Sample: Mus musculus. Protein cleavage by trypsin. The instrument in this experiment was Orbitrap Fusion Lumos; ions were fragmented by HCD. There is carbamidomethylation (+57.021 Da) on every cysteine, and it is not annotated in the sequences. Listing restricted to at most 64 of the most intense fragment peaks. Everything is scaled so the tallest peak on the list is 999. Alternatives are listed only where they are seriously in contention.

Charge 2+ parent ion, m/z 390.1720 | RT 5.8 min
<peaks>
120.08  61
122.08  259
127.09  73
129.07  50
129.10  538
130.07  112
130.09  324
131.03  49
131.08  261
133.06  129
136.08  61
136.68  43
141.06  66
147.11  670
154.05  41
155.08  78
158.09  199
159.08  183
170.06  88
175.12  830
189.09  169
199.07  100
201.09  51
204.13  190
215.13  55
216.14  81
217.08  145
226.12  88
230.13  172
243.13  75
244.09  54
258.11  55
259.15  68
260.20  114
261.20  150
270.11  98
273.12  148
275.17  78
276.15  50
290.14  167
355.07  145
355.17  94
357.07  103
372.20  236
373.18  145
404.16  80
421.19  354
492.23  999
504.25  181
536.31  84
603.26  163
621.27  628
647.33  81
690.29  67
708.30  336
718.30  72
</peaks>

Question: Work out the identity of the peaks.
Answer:
175.12 y1
290.14 y2
421.19 y3
492.23 y4
621.27 y5
708.30 y6
159.08 b2
158.09 y1-NH3
273.12 y2-NH3
404.16 y3-NH3
603.26 y5-H2O
690.29 y6-H2O
141.06 b2-H2O
270.11 b3-H2O
131.08 a2
189.09 internal SE-CO
199.07 internal SE-H2O
201.09 internal EA
217.08 internal SE

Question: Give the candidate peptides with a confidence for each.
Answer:
- ASEAMDR, 99%